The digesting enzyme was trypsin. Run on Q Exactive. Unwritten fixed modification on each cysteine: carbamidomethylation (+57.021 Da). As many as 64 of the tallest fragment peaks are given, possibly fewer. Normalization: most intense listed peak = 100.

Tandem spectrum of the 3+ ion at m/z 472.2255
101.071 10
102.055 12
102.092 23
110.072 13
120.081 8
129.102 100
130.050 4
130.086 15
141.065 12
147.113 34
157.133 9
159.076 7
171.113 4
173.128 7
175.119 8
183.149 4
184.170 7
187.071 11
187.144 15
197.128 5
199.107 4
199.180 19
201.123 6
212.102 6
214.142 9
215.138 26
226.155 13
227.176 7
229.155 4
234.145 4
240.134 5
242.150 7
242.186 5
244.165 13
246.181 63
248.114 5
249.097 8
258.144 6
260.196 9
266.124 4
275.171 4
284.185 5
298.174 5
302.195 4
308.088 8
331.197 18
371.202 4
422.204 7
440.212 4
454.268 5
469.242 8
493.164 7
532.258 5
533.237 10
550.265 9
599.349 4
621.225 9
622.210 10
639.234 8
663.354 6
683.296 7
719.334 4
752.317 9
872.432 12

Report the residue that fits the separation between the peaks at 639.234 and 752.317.
The separation is 113.083, consistent with leucine or isoleucine (L/I) at residue mass 113.084.

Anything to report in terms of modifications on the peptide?
Yep: oxidation on M9.

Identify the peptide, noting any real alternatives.
1) QHEDELIQM[+15.9949]QK | 99%

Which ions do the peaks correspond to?
mz,ion
129.102,y1-H2O
147.113,y1
130.086,y1-NH3
110.072,immonium H
102.055,immonium E
622.210,b5-NH3
533.237,y4-NH3
101.071,a1
550.265,y4
621.225,b5-H2O
752.317,b6
639.234,b5
249.097,b2-NH3
493.164,b4-NH3
422.204,y3
258.144,y2-NH3
663.354,y5
248.114,b2-H2O
275.171,y2
599.349,y5-CH4SO
266.124,b2

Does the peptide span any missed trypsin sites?
No.

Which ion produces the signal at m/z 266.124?
For m/z 266.124, the assignment is b2: the first 2 residues (QH), charge 1+.